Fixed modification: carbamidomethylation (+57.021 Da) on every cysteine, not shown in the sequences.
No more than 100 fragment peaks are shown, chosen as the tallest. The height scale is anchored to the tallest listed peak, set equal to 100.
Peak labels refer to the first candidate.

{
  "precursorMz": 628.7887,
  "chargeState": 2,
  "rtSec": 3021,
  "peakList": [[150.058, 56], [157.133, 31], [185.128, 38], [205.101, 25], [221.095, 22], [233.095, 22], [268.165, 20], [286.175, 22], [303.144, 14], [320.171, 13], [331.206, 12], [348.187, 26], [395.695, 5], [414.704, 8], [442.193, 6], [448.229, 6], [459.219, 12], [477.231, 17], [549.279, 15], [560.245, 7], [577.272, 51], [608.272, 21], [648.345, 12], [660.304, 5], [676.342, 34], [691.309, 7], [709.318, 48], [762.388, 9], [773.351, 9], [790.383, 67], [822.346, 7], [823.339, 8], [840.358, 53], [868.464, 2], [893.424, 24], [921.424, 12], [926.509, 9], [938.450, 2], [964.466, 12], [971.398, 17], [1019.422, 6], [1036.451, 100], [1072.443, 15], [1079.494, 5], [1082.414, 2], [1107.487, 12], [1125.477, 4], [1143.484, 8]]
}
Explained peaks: 157.133 a2, 185.128 b2, 268.165 b3-H2O, 286.175 b3, 348.187 y3, 459.219 y4-H2O, 477.231 y4, 608.272 y5, 691.309 y6-H2O, 709.318 y6, 822.346 y7-H2O, 823.339 y7-NH3, 840.358 y7, 971.398 y8, 1072.443 y9, 1125.477 y10-H2O, 1143.484 y10
Match: IATMMTMENSK, 0.99
Mods: none | Elemental formula: C50H89N13O18S3 | Theoretical neutral mass: 1255.5611 Da | Precursor error: +1.4 ppm | Explained intensity: 38% | Bonds covered: 8 of 10 | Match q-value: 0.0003 | Taxon: Salmo salar | Observed mass: 1255.563 Da

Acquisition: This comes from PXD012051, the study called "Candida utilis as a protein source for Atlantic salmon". Sample source (organism): Salmo salar. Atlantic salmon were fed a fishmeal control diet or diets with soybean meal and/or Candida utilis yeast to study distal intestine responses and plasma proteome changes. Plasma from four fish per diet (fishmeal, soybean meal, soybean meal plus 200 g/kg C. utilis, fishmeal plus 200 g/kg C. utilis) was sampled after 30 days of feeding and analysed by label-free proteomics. Sample conditions: material: blood plasma. For digestion, trypsin was used. Run on Q Exactive.